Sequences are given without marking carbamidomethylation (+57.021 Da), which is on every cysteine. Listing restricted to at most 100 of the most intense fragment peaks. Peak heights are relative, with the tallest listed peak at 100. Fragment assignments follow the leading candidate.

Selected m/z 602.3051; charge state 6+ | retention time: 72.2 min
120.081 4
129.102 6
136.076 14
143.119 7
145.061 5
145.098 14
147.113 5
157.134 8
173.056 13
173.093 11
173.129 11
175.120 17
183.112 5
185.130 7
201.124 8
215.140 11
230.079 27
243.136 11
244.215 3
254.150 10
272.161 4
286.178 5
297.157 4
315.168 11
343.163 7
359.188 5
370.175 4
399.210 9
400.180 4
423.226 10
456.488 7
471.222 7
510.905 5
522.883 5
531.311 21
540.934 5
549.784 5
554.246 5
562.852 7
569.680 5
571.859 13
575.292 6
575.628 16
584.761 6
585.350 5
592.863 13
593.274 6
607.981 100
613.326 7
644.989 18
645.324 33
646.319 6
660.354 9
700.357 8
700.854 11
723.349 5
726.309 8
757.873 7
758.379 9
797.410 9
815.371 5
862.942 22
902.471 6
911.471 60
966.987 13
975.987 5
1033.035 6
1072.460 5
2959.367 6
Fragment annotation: {"145.061": "a2", "145.098": "internal TA-CO", "157.134": "internal LA-CO", "173.056": "b2", "173.093": "internal TA", "173.129": "internal SL-CO", "175.120": "y1", "183.112": "internal SL-H2O", "185.130": "internal LA", "201.124": "internal SL", "215.140": "internal IE-CO", "230.079": "b3", "243.136": "internal IE", "254.150": "internal SLA-H2O", "272.161": "internal SLA", "286.178": "internal TAI", "315.168": "a4", "343.163": "b4", "399.210": "y6^2", "400.180": "b5", "423.226": "internal PPLD", "471.222": "b6", "531.311": "y4", "575.292": "y10^2", "575.628": "y15^3", "607.981": "y16^3", "660.354": "y5", "700.357": "y12^2", "700.854": "y12^2 isotope", "726.309": "b9-H2O", "757.873": "y13^2", "758.379": "y13^2 isotope", "797.410": "y6", "862.942": "y15^2", "902.471": "y16-H2O^2", "911.471": "y16^2", "966.987": "y17-H2O^2", "975.987": "y17^2", "1072.460": "b13-H2O"}
Call: DGGLGADGTATSSLAVTAIEPPLDHLAGSHHEPMKR (prob. 90%)
Mods: none
Formula: C153H246N46O53S
Theoretical neutral mass: 3607.7689 Da
Mass error: +5.0 ppm
Precursor neutral mass: 3607.787 Da
Residues the ladder does not order: D1-G2, D7-I19, P22-L23, H25-L26, A27-H30, P33-K35

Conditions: The sample analysed here came from Arabidopsis thaliana. enzyme=trypsin. Mass spectrometer Orbitrap Exploris 480, fragmentation HCD.